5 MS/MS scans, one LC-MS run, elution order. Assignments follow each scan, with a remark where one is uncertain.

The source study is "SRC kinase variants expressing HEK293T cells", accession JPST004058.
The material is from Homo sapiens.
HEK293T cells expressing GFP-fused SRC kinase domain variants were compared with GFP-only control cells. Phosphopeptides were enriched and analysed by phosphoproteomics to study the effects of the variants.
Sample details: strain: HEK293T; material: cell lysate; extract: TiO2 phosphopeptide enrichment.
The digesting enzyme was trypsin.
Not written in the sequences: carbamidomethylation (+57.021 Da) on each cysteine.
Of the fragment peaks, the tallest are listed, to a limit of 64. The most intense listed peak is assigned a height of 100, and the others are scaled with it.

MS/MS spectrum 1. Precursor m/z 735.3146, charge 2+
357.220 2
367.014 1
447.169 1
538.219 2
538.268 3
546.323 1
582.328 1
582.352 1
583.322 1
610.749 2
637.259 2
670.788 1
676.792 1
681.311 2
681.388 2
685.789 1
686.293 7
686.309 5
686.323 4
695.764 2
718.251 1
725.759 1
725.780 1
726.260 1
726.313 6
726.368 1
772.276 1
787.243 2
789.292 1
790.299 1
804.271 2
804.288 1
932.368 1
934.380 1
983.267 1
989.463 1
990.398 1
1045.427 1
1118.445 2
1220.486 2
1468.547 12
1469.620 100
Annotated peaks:
| m/z | ion |
|---|---|
| 447.169 | y3-NH3 |
| 538.268 | b5 |
| 686.323 | parent-H3PO4^2 |
| 726.313 | parent-H2O^2 |
| 787.243 | y5-NH3 |
| 804.271 | y5 |
| 932.368 | y6 |
| 1118.445 | y8 |
| 1469.620 | parent |
Best hit: IHTGEKPY(+79.97)ECR
Match confidence: uncertain
Also possible: LHTGEKPY(+79.97)ECR, outside chance

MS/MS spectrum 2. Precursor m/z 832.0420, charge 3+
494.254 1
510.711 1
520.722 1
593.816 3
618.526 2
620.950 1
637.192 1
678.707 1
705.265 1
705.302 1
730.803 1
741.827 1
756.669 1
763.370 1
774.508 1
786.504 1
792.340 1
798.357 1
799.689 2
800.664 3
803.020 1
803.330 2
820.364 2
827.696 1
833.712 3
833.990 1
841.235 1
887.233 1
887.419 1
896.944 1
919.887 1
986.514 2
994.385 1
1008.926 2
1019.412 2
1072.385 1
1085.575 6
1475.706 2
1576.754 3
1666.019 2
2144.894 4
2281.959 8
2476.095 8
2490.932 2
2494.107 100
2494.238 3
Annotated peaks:
| m/z | ion |
|---|---|
| 593.816 | b11^2 |
| 705.265 | y11^2 |
| 887.419 | b16-H2O^2 |
| 986.514 | b9 |
| 1019.412 | y8 |
| 1085.575 | b10 |
| 1475.706 | b13 |
| 1576.754 | b14 |
| 2144.894 | y18 |
| 2281.959 | y19 |
| 2494.107 | parent |
Best hit: VLHEAEGHIVTCETNTGEVY(+79.97)R
Match confidence: uncertain
Also possible: VLHEAEGHIVTCETNT(+79.97)GEVYR, outside chance; VLHEAEGHIVTCET(+79.97)NTGEVYR, outside chance
Protein's organism: Homo sapiens

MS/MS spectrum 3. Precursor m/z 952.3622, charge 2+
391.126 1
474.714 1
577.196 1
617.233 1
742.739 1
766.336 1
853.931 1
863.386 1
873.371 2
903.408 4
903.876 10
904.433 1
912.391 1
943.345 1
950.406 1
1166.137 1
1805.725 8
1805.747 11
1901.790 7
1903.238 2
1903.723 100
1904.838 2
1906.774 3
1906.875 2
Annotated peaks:
| m/z | ion |
|---|---|
| 873.371 | y7 |
| 943.345 | parent-H2O^2 |
| 1903.723 | parent |
Best hit: GREDES(+79.97)YNISEVMS(+79.97)K
Match confidence: outside chance
Also possible: GREDESY(+79.97)NIS(+79.97)EVMSK, outside chance; GREDESY(+79.97)NISEVMS(+79.97)K, outside chance; GREDES(+79.97)YNIS(+79.97)EVMSK, outside chance

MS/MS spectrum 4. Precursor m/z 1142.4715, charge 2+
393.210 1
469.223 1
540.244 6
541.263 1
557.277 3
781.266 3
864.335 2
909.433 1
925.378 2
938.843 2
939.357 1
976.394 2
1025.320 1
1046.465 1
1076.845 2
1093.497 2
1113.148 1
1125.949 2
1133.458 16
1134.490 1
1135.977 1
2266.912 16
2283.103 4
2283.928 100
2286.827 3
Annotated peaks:
| m/z | ion |
|---|---|
| 393.210 | b4-NH3 |
| 540.244 | b5-NH3 |
| 557.277 | b5 |
| 781.266 | y6 |
| 864.335 | y15^2 |
| 1025.320 | y8 |
| 1093.497 | parent-H3PO4^2 |
| 1133.458 | parent-H2O^2 |
| 2283.928 | parent |
Best hit: QPAIM(+15.99)PGQSYGLEDGSCSY(+79.97)K
Match confidence: outside chance
Also possible: QPAIM(+15.99)PGQSYGLEDGSCS(+79.97)YK, outside chance; QPAIM(+15.99)PGQSYGLEDGS(+79.97)CSYK, outside chance

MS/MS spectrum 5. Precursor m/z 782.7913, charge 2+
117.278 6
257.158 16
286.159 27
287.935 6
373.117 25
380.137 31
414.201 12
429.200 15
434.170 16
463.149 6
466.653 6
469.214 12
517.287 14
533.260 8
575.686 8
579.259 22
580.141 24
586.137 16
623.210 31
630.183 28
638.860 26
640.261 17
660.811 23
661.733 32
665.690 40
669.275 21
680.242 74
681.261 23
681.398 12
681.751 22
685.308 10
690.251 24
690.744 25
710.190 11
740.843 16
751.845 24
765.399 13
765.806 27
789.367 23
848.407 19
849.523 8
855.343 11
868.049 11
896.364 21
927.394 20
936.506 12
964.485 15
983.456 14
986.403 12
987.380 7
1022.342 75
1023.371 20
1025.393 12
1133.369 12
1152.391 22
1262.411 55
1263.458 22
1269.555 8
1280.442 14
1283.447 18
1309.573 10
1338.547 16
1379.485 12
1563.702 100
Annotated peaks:
| m/z | ion |
|---|---|
| 257.158 | a3 |
| 414.201 | b4 |
| 429.200 | AVEE internal |
| 586.137 | Y(+79.97)VY(+79.97) internal |
| 680.242 | y4 |
| 681.751 | y9-NH3^2 |
| 690.251 | y9^2 |
| 1022.342 | y6 |
| 1133.369 | y7-H2O |
| 1262.411 | y8-H2O |
| 1280.442 | y8 |
| 1379.485 | y9 |
Best hit: NAVEEY(+79.97)VY(+79.97)DFR
Match confidence: secure
Precursor error: -0.2 ppm | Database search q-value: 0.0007 | Protein's organism: Homo sapiens